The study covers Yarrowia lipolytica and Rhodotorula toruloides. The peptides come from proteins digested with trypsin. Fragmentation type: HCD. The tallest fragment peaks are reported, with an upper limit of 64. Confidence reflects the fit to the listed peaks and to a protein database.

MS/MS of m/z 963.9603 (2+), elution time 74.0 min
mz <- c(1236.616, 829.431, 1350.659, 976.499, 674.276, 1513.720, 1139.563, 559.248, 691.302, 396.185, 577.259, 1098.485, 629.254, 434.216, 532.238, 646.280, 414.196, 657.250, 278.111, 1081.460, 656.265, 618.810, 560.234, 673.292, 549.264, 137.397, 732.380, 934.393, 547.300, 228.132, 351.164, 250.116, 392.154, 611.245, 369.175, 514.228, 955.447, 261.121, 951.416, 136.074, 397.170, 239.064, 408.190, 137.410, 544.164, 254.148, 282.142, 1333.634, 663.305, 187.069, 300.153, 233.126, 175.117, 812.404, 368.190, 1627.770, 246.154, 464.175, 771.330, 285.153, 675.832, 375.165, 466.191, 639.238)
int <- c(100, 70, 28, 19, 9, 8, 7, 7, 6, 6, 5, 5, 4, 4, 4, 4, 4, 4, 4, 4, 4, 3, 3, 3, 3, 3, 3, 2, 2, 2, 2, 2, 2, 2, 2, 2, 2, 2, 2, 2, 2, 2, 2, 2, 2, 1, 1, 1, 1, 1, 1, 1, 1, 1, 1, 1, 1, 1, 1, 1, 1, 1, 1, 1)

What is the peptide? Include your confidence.
1. EGLNYNPYFPGGAIGMAR | 0.99

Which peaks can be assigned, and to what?
| m/z | ion |
|---|---|
| 1236.62 | y12+ |
| 829.43 | y9+ |
| 1350.66 | y13+ |
| 976.50 | y10+ |
| 674.28 | b6-NH3+ |
| 1513.72 | y14+ |
| 1139.56 | y11+ |
| 559.25 | b5-H2O+ |
| 691.30 | b6+ |
| 396.19 | b4-H2O+ |
| 577.26 | b5+ |
| 1098.49 | b9+ |
| 434.22 | y4+ |
| 414.20 | b4+ |
| 278.11 | internal NY |
| 1081.46 | b9-NH3+ |
| 618.81 | y12++ |
| 560.23 | b5-NH3+ |
| 673.29 | b6-H2O+ |
| 549.26 | a5+ |
| 732.38 | y8+ |
| 934.39 | b8-NH3+ |
| 547.30 | y5+ |
| 228.13 | internal LN |
| 250.12 | internal NY-CO |
| 392.15 | internal NYN |
| 955.45 | precursor-NH3++ |
| 261.12 | internal PY |
| 951.42 | b8+ |
| 136.07 | Y immonium |
| 397.17 | b4-NH3+ |
| 408.19 | internal PYF |
| 282.14 | b3-H2O+ |
| 1333.63 | y13-NH3+ |
| 663.31 | a6+ |
| 187.07 | b2+ |
| 300.15 | b3+ |
| 233.13 | internal PY-CO |
| 175.12 | y1+ |
| 812.40 | y9-NH3+ |
| 1627.77 | y15+ |
| 246.15 | y2+ |
| 771.33 | b7-NH3+ |
| 285.15 | internal GLN |
| 675.83 | y13++ |
| 375.17 | internal YNP |

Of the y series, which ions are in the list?
y1, y2, y4, y5, y8, y9, y10, y11, y12, y13, y14 and y15.

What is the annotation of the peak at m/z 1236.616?
The peak at m/z 1236.616 is assigned to y12+, which represents the last 12 residues (PYFPGGAIGMAR), charge 1+.

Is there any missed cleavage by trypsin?
None present.